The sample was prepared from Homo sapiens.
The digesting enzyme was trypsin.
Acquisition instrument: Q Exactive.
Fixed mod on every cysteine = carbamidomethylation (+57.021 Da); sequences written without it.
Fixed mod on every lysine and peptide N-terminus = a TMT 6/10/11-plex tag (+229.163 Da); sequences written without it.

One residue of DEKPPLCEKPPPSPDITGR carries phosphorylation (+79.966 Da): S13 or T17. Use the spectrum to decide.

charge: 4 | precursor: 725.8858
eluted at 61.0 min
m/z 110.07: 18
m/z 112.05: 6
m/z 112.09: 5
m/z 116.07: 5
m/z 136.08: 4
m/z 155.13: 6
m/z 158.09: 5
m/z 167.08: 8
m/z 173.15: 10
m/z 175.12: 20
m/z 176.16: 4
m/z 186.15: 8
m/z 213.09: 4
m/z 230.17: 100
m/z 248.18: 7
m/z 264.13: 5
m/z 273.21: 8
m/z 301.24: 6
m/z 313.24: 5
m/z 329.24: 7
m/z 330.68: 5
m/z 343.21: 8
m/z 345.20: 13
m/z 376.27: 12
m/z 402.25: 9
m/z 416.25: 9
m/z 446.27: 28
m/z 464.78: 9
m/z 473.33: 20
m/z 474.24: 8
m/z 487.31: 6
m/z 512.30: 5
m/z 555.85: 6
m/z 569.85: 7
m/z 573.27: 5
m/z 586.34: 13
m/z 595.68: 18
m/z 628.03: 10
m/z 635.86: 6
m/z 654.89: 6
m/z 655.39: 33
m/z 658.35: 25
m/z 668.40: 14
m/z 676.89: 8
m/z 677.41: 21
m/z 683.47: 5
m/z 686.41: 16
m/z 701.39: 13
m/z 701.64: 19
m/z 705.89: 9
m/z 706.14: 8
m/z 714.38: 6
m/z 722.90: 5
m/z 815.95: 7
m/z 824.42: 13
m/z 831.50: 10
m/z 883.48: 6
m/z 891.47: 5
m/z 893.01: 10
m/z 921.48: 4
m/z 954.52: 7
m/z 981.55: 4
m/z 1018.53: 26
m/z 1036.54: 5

y4 at 446.27 and y6 at 658.35: consistent with S13, not with T17. The peptide is DEKPPLCEKPPPS(ph)PDITGR, with the modification on S13.

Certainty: near certain
Fragment matches: y1 +R (175.12) | y4 +ITG (446.27) | y6 +PD (658.35) | b1 +D (345.20) | b2 +E (474.24) | b3 +K (831.50) | b3^2 (416.25) | b4^2 +P (464.78) | b6^2 +PL (569.85) | b8^2 +CE (714.38) | b9^2 +K (893.01) | b9^3 (595.68) | b10^3 +P (628.03) | y1-NH3 (158.09) | y8-H3PO4 (824.42) | y9-H3PO4 (921.48) | y10-H3PO4 (1018.53) | b11-NH3^2 (981.55) | parent-H3PO4^4 (701.39) | int(PPLCEK) (954.52) | imm R-NH3 (112.09) | cleaved tag (230.17) | parent-H3PO4^4 isotope (701.64)